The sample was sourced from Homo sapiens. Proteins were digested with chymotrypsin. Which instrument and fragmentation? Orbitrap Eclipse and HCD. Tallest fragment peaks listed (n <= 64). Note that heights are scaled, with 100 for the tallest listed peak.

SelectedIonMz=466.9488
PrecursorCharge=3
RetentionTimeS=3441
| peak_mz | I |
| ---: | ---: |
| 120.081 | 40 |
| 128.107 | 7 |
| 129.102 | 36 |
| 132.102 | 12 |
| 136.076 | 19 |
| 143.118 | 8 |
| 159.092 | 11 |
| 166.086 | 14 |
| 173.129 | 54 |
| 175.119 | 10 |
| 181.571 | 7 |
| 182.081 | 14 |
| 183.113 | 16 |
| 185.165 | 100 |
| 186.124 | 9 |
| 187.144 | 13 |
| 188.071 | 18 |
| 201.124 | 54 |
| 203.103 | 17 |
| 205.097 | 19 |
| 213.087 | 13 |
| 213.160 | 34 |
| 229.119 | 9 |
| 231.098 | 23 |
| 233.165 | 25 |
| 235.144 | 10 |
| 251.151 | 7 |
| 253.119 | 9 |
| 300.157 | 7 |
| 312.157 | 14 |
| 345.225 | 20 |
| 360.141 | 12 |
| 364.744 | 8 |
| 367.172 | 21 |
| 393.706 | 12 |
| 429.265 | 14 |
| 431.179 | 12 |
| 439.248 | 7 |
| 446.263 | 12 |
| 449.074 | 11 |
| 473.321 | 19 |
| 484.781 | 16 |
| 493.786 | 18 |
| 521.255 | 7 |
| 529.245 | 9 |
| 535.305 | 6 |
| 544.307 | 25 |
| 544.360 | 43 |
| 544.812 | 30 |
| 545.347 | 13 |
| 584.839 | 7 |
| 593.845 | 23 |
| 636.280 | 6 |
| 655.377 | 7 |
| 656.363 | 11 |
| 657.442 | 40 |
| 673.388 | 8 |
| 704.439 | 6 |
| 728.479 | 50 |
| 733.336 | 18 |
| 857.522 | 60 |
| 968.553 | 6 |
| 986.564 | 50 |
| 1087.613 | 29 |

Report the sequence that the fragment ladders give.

The precursor has m/z 466.9488 and charge 3+, which gives a neutral mass of 1397.825 Da.

With water plus a proton (19.018) as the starting point, the y ladder from the C-terminus reads:
y1 175.119: +156.101 = R
y3 345.225: +170.106 = a gap that could be A + V, or G + L/I
y4 473.321: +128.096 = K
y5 544.360: +71.039 = A
y6 657.442: +113.082 = L/I
y7 728.479: +71.037 = A
y8 857.522: +129.043 = E
y9 986.564: +129.042 = E
y10 1087.613: +101.049 = T
From the last y ion up to MH+: 311.22 = a gap (residues unknown)

So far the sequence reads <gap 311.22>TEEALAK<gap 170.106>R, with masses in place of the unread parts. L = Leu or Ile.

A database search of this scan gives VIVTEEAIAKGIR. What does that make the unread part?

- VIV: calculated 311.221, observed 311.22
- GI: calculated 170.106, observed 170.106
Peptide mass: 1397.824 Da (calculated).

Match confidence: 0.99
Interpreted peaks: {"185.165": "a2", "857.522": "y8", "173.129": "internal VT-CO", "201.124": "internal VT", "728.479": "y7", "986.564": "y9", "544.360": "y5", "657.442": "y6", "213.160": "b2", "544.812": "y10^2+i", "1087.613": "y10", "544.307": "y10^2", "231.098": "internal TE", "593.845": "y11^2", "345.225": "y3", "473.321": "y4", "493.786": "y9^2", "203.103": "internal TE-CO", "183.113": "internal VT-H2O", "484.781": "y9-H2O^2", "429.265": "y8^2", "213.087": "internal TE-H2O", "431.179": "internal TEEA", "360.141": "internal TEE", "175.119": "y1", "186.124": "internal KG", "364.744": "y7^2", "584.839": "y11-H2O^2", "535.305": "y10-H2O^2", "968.553": "y9-H2O"}